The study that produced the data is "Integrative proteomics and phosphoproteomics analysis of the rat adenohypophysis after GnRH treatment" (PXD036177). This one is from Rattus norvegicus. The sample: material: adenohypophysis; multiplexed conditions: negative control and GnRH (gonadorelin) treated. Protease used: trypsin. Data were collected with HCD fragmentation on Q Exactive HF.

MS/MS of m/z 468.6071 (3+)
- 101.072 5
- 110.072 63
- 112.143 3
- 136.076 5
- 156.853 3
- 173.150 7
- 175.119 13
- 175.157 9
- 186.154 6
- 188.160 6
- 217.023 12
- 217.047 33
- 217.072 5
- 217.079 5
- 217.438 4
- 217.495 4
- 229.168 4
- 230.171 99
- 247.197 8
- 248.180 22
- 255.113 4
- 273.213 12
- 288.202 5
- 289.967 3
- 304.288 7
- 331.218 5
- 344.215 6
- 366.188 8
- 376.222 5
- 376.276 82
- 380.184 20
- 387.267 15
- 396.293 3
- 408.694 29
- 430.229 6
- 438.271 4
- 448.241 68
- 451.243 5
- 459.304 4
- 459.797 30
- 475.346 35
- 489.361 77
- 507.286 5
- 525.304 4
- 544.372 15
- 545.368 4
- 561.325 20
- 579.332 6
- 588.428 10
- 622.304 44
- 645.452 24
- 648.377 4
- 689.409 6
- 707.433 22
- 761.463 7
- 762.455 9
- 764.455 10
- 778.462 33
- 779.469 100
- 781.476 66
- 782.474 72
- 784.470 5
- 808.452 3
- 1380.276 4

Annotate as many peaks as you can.
376.276 is y1, 475.346 is y2, 588.428 is y3, 645.452 is y4, 344.215 is b1, 507.286 is b2, 622.304 is b3, 380.184 is b4 2+, 408.694 is b5 2+, 110.072 is imm H, 136.076 is imm Y, 230.171 is cleaved tag

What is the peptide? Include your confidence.
[TMT6plex]-NYDHGLVK[TMT6plex]
Est. probability: 99%

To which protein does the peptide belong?
Ribonuclease L (2',5'-oligoisoadenylate synthetase-dependent) (Rnasel, A6ICV9), residues 315 to 322.

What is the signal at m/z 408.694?
The ion observed at m/z 408.694 is b5 2+. It represents the first 5 residues (NYDHG), charge 2+.

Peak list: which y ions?
y1, y2, y3 and y4.

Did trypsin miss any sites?
Zero missed sites.